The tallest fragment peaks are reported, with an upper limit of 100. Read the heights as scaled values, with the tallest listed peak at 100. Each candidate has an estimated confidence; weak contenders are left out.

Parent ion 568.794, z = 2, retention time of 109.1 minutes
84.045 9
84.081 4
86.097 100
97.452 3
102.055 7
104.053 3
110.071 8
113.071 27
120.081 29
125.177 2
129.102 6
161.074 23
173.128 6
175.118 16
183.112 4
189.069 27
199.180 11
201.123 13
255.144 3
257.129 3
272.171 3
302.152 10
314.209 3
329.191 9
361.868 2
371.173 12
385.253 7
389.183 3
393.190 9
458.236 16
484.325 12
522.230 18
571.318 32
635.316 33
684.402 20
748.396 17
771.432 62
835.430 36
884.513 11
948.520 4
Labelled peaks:
m/z 84.05: immonium E-H2O
m/z 86.10: immonium L/I
m/z 102.06: immonium E
m/z 104.05: immonium M
m/z 161.07: a2
m/z 173.13: int(IS-CO)
m/z 175.12: y1
m/z 183.11: int(IS-H2O)
m/z 189.07: b2
m/z 201.12: int(IS)
m/z 302.15: b3
m/z 314.21: int(ISL)
m/z 329.19: y3-CH4SO
m/z 371.17: b4-H2O
m/z 389.18: b4
m/z 393.19: y3
m/z 458.24: y4-CH4SO
m/z 522.23: y4
m/z 571.32: y5-CH4SO
m/z 635.32: y5
m/z 684.40: y6-CH4SO
m/z 748.40: y6
m/z 771.43: y7-CH4SO
m/z 835.43: y7
m/z 884.51: y8-CH4SO
m/z 948.52: y8
Candidate sequences: {"GMISLLEAM[+15.9949]R": "99%"}
Modified residues: oxidation on M9
Precursor neutral mass: 1135.573 Da
Order not shown by the fragments: G1-M2, A8-M9

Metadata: Proteins were digested with trypsin. MS/MS acquired on Q Exactive Plus.